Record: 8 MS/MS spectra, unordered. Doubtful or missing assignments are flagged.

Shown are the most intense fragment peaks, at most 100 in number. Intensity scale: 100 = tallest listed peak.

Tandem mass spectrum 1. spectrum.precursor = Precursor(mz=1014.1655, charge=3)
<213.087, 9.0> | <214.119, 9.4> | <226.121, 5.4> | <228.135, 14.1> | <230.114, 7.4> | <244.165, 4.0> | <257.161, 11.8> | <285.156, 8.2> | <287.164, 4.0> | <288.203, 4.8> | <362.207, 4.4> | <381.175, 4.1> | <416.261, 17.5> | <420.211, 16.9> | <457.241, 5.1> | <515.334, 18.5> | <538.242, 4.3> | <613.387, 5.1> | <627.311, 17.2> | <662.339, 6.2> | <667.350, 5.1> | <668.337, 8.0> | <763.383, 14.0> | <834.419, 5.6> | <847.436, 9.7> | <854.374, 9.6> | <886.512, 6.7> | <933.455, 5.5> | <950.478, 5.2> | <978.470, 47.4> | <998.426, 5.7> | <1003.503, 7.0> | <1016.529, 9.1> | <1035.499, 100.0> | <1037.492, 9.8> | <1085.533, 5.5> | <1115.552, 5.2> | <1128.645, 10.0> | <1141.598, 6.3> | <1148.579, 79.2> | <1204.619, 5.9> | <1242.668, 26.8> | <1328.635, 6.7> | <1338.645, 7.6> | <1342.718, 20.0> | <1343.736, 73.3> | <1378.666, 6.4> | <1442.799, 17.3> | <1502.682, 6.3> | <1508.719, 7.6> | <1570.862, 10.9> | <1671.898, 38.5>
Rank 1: GVGASEEEIAAAK(+57.02)YVC(+57.02)SILGGSATEISEGK
Chance of being right: 30%
Precursor neutral mass: 3039.475 Da
Assigned peaks: b3 at 214.119; int VGA at 228.135; a4 at 257.161; b4 at 285.156; y4 at 420.211; b13-17^2 at 627.311; y6 at 662.339; y7 at 763.383; y8 at 834.419; y10 at 978.470; b19^2 at 1003.503; y11 at 1035.499; y22^2 at 1141.598; y12 at 1148.579; y26^2 at 1378.666; y15 at 1508.719

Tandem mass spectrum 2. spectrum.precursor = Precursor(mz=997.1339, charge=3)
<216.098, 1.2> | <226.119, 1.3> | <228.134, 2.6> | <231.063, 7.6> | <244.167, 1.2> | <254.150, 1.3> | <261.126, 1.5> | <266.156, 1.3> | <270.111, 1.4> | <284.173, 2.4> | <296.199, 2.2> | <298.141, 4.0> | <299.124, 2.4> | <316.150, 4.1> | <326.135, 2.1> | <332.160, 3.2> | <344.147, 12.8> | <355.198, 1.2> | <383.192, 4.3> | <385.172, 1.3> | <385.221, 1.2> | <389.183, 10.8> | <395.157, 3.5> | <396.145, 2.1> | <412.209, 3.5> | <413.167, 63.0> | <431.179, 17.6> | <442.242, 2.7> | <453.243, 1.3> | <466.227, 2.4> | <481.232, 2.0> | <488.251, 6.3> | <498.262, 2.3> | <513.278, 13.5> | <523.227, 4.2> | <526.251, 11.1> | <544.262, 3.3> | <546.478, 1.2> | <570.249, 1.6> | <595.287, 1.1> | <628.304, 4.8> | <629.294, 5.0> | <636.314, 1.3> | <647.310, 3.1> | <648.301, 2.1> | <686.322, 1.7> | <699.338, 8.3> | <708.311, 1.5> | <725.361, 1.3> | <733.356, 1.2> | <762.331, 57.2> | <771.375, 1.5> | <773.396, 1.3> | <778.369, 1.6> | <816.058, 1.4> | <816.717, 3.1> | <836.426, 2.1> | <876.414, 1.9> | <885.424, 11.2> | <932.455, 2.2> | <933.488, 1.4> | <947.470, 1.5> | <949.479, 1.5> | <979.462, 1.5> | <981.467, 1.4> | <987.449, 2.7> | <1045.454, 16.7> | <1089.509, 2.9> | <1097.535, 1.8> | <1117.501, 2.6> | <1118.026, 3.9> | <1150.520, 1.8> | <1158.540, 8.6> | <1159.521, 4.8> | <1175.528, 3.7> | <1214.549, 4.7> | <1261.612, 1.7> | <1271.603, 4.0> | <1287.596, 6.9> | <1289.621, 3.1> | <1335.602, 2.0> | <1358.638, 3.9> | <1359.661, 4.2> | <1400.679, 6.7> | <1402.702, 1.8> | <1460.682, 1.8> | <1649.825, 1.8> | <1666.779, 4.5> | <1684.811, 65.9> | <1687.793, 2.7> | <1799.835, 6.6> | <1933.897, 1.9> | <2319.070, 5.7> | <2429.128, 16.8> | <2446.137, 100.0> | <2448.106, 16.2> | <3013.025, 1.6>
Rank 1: DDLSLPN(+0.98)GLTYDPQTSLLC(+57.02)WADAGTHK
Chance of being right: 60%
Precursor neutral mass: 2988.380 Da
Assigned peaks: int PQ at 226.119; b2 at 231.063; int PN(+0.98)G at 270.111; y2 at 284.173; a3 at 316.150; b3-18 at 326.135; b3 at 344.147; int LPN(+0.98)G at 383.192; y3 at 385.221; b4-18 at 413.167; b4 at 431.179; y4 at 442.242; y5 at 513.278; y9^2 at 523.227; b5-18 at 526.251; b5 at 544.262; y6 at 628.304; y11^2 at 636.314; y7 at 699.338; y8 at 885.424; y9 at 1045.454; y10 at 1158.540; y12 at 1358.638; y15 at 1684.811; y16 at 1799.835; y22-17 at 2429.128; y22 at 2446.137

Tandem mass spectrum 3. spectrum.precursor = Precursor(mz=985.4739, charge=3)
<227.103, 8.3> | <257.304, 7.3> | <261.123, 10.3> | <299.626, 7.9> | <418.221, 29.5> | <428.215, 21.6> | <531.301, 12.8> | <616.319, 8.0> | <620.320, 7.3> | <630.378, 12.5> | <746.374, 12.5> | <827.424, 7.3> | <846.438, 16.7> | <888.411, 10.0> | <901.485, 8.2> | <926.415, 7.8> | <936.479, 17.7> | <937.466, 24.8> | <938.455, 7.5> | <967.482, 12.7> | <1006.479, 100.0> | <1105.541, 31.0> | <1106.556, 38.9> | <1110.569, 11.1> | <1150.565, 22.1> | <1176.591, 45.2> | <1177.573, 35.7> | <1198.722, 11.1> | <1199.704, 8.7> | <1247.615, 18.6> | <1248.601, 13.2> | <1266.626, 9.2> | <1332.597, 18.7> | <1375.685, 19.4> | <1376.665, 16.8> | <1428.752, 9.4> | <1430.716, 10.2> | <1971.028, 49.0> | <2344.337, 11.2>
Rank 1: TSGNLDSSEAGLEALMQAAVC(+57.02)TDVIGWR picked at isotope +3
Chance of being right: 90%
Molecular formula: C123H199N35O45S2
Precursor neutral mass: 2953.400 Da (M+3 peak)
Assigned peaks: y3 at 418.221; y4 at 531.301; y5 at 630.378; y7 at 846.438; y8 at 1006.479; y9 at 1105.541; y10 at 1176.591; y11 at 1247.615; b14 at 1332.597; y12 at 1375.685

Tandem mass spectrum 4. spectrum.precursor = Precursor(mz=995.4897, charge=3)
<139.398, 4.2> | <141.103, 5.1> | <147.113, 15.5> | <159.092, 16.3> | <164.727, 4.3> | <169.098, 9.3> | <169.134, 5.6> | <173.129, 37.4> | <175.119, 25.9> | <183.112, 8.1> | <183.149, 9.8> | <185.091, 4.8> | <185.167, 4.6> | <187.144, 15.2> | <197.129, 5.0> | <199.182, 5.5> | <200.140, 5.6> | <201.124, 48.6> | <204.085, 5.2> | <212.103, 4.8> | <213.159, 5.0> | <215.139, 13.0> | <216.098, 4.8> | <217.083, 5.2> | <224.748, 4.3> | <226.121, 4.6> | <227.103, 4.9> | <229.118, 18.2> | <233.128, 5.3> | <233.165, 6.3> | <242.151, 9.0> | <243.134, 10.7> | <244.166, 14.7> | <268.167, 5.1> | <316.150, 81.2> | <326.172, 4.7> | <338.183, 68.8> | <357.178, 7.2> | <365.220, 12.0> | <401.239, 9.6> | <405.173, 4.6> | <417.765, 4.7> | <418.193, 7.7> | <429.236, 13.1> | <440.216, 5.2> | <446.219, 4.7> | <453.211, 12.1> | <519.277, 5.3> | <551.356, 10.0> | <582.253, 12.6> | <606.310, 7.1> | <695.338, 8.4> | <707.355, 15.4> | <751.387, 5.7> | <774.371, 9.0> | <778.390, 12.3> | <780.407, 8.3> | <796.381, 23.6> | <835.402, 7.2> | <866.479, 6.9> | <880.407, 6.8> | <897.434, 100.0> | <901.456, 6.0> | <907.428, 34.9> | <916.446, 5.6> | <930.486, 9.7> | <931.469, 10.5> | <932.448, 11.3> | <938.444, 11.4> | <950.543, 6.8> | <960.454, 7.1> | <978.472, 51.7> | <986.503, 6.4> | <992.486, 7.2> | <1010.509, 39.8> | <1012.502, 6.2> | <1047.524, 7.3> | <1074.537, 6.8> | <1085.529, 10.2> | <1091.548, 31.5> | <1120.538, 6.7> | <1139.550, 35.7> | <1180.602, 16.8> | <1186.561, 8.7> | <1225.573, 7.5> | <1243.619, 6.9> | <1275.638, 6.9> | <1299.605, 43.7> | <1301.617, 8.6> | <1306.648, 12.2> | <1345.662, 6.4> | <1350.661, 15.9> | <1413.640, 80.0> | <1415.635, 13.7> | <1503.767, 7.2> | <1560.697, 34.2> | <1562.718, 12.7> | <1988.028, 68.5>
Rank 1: VTGTSPVEQFC(+57.02)LQVEGSALAEATSGDSLK picked at isotope +3
Chance of being right: 85%
Molecular formula: C126H205N33O48S
Precursor neutral mass: 2983.447 Da (M+3 peak)
Assigned peaks: y1 at 147.113; a2 at 173.129; b2-18 at 183.112; b2 at 201.124; int GSA at 216.098; int DSL at 316.150; int PVE at 326.172; int VEQ at 357.178; int EQF at 405.173; b5 at 446.219; y5 at 519.277; y6 at 606.310; y7 at 707.355; y8 at 778.390; y9 at 907.428; y10-18 at 960.454; y10 at 978.472; y11-17 at 1074.537; y11 at 1091.548; b12-18 at 1301.617; y14 at 1306.648

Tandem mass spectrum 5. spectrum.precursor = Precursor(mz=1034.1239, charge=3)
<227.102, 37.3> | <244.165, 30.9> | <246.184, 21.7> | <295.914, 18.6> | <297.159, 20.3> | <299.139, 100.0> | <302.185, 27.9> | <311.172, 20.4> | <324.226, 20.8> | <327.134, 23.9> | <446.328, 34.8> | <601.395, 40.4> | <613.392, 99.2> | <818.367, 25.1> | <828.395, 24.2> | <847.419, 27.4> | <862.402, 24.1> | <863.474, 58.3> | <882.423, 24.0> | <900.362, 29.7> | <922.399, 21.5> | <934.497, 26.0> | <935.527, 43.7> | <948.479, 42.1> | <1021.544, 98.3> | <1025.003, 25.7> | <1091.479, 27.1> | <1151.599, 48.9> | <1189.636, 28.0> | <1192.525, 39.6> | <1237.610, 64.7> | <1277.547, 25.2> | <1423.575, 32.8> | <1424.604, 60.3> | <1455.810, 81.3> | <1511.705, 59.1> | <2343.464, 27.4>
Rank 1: YYASDYHYVGGFYGGC(+57.02)SESAMMLELVK picked at isotope +3
Chance of being right: 90%
Molecular formula: C140H197N31O43S3
Precursor neutral mass: 3099.350 Da (M+3 peak)
Assigned peaks: y2 at 246.184; a2 at 299.139; b2 at 327.134; y5 at 601.395; y7 at 863.474; b7 at 900.362; y8 at 934.497; y9 at 1021.544; y11 at 1237.610; b12 at 1423.575; y14 at 1511.705

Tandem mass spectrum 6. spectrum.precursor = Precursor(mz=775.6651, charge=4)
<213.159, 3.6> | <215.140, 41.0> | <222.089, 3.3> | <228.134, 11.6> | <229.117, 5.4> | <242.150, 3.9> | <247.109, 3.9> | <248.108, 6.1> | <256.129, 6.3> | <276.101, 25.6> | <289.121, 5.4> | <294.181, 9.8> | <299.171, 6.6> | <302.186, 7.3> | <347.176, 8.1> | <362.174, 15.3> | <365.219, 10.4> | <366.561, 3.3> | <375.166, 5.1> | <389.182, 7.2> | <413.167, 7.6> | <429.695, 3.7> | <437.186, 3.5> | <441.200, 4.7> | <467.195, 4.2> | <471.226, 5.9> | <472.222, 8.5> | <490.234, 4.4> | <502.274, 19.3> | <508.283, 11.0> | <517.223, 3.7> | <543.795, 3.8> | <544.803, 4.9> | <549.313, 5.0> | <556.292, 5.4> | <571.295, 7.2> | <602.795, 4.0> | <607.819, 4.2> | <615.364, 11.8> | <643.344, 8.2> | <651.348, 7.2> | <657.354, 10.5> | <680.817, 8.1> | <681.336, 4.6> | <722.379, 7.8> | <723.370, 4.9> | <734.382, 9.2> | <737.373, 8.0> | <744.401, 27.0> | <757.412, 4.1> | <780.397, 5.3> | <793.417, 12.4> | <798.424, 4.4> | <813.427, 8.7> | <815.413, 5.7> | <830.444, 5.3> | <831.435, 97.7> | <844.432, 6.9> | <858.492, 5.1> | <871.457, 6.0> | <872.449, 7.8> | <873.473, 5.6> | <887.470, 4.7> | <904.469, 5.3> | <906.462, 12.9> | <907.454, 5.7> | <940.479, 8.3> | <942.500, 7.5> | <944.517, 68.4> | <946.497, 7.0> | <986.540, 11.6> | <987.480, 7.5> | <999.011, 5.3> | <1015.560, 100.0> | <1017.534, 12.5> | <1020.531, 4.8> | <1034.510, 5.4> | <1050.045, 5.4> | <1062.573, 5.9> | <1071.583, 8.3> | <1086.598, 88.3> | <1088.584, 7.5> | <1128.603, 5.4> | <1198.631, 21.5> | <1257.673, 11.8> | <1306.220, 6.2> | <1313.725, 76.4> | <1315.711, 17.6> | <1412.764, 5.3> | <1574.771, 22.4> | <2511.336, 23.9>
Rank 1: TIM(+15.99)GAVGEAISK(+57.02)IDDLVGGLAALSELHAFK
Chance of being right: 45%
Other candidates: TIM(+15.99)GAVGEAISKID(+57.02)DLVGGLAALSELHAFK (confidence 10%); TIM(+15.99)GAVGEAISKIDD(+57.02)LVGGLAALSELHAFK (confidence 10%); TIM(+15.99)GAVGE(+57.02)AISKIDDLVGGLAALSELHAFK (confidence 5%)
Same sequence; the site is what is uncertain.
Precursor neutral mass: 3098.631 Da
Assigned peaks under the best match: int LV at 213.159; b2 at 215.140; int GAV at 228.134; int ID at 229.117; int GLA at 242.150; int M(+15.99)GA at 276.101; y2 at 294.181; int GGLA at 299.171; b3 at 362.174; y3 at 365.219; int IM(+15.99)GA at 389.182; b5-18 at 472.222; b5 at 490.234; y4 at 502.274; y9^2 at 508.283; y10^2 at 543.795; b6-18 at 571.295; b12-17^2 at 607.819; y5 at 615.364; y13^2 at 657.354; y6 at 744.401; y7-18 at 813.427; y7 at 831.435; b16^2 at 844.432; y8 at 944.517; b20-17^2 at 999.011; y9 at 1015.560; y20-17^2 at 1062.573; y10 at 1086.598; y13 at 1313.725; y14 at 1412.764; b15 at 1574.771; y24 at 2511.336

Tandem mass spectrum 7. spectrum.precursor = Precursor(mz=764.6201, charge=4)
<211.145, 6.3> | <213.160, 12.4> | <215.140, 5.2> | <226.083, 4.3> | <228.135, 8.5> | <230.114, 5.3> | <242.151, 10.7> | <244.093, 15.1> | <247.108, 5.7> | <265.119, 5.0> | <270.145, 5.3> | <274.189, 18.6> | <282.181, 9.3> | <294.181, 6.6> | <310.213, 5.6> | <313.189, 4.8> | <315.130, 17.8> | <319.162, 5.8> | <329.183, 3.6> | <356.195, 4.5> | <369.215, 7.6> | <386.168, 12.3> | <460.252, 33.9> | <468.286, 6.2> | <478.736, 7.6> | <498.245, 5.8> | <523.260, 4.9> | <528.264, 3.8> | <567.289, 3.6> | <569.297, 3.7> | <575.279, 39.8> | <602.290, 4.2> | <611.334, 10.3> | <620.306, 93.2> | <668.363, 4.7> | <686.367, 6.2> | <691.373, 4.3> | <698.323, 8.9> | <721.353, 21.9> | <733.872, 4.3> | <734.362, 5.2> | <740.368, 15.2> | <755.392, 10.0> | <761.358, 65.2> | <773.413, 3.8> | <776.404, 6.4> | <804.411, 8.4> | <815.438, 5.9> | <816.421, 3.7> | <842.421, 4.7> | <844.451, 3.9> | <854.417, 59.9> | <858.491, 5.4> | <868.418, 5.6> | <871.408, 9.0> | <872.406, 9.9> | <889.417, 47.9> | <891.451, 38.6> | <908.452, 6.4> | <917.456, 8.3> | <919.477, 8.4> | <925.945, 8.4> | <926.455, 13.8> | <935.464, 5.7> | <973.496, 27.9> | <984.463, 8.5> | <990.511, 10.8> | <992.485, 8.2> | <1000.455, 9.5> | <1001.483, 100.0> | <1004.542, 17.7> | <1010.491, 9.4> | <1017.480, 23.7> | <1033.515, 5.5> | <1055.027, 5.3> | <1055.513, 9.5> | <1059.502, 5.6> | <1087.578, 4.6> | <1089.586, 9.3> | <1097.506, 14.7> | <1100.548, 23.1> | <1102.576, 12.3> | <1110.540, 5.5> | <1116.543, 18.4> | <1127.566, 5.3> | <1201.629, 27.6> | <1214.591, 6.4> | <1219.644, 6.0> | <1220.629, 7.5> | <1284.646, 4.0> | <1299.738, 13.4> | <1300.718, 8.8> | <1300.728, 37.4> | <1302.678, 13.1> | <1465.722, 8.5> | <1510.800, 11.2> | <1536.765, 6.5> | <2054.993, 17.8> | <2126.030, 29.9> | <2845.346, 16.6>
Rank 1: none found
Precursor neutral mass: 3054.451 Da

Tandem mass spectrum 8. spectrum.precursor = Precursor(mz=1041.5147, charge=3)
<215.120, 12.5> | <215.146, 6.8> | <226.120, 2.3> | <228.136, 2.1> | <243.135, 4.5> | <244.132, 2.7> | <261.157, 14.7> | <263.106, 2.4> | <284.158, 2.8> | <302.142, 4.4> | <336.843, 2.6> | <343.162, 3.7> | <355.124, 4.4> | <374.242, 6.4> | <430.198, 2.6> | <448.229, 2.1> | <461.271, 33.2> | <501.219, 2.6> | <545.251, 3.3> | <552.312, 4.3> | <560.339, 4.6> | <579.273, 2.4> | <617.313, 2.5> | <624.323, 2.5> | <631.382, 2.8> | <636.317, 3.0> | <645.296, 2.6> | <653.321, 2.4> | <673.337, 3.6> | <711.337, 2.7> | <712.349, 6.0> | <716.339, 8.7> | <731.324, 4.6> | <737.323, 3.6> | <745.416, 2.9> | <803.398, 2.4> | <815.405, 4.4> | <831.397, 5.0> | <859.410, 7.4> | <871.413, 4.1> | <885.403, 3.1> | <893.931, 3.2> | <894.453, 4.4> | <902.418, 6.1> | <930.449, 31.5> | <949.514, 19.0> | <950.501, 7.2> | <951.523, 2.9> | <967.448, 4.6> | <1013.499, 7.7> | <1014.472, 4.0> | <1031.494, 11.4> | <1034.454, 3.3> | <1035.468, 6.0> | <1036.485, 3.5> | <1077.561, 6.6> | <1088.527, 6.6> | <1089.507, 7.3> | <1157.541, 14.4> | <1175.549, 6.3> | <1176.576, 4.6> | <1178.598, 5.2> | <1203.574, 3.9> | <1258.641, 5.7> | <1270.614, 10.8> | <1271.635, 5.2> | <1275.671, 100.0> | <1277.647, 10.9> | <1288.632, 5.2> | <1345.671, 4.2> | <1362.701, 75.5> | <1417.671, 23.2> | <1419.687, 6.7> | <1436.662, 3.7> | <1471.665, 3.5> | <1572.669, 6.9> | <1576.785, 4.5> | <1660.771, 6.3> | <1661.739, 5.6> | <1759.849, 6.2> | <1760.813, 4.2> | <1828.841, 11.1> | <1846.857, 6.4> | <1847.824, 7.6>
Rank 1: TSLLHC(+57.02)FATGSLEQDVSPTQGFNAVSINK picked at isotope +1
Chance of being right: 99%
Molecular formula: C135H213N37O46S
Precursor neutral mass: 3121.522 Da (M+1 peak)
Assigned peaks: int IN at 228.136; int LE at 243.135; y2-17 at 244.132; y2 at 261.157; b3-18 at 284.158; int QDV at 343.162; y3 at 374.242; y4 at 461.271; b5 at 552.312; y5 at 560.339; b11-18^2 at 579.273; y6 at 631.382; int PTQGFN at 645.296; y13-17^2 at 673.337; b6 at 712.349; y7 at 745.416; b7 at 859.410; b16-18^2 at 871.413; b8 at 930.449; y9 at 949.514; b9-18 at 1013.499; b19-17^2 at 1014.472; b9 at 1031.494; y10 at 1077.561; b10 at 1088.527; b11-18 at 1157.541; b11 at 1175.549; y11 at 1178.598; y12-17 at 1258.641; b12-18 at 1270.614; y12 at 1275.671; b12 at 1288.632; y13-17 at 1345.671; y13 at 1362.701; b13 at 1417.671; y15 at 1576.785; b15 at 1660.771; b16 at 1759.849; b17-18 at 1828.841; b17 at 1846.857

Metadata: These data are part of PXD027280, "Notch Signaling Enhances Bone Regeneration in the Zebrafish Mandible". The sample originates from Danio rerio. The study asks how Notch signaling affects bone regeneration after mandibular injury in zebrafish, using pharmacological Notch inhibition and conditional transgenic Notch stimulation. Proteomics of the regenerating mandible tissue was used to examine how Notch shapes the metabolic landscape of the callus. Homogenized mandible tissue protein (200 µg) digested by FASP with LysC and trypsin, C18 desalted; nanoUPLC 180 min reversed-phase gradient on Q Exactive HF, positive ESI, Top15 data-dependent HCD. Proteins were proteolysed with trypsin. Data were collected on Q Exactive HF. Peaks come from MaxQuant's processed lists, in which most multiply charged fragments are given as 1+.